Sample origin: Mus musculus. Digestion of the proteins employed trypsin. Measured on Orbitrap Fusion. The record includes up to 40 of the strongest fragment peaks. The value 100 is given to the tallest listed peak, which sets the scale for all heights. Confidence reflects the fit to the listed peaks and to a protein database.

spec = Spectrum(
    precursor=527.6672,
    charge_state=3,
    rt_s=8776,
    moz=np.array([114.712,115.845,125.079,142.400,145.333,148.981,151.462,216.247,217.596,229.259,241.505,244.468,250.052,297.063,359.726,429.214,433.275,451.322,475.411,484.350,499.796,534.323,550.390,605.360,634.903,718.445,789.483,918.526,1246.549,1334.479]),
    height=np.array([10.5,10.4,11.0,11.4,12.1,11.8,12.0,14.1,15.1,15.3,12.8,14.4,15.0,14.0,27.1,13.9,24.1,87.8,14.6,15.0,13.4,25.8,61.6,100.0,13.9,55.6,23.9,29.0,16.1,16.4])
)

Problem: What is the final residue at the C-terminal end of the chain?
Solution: Lysine, i.e. K.

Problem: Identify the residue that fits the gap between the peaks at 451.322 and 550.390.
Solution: The separation is 99.068, consistent with valine (V) at residue mass 99.068.

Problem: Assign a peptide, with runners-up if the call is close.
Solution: (tmtpro)-QTALAELVK(tmtpro)
Confidence: near certain
Other candidates: nothing close

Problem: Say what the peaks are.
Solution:
b3	605.360
y1	451.322
y2	550.390
b4	718.445
b6	918.526
b2	534.323
b1	433.275
b5	789.483

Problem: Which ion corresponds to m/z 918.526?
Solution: Ion: b6. m/z: 918.526. Corresponds to the first 6 residues (QTALAE), charge 1+.

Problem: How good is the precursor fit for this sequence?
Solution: We calculate m/z 527.6671, so the error is +0.2 ppm.

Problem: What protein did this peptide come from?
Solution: Albumin (Alb, P07724), residues 550 to 558.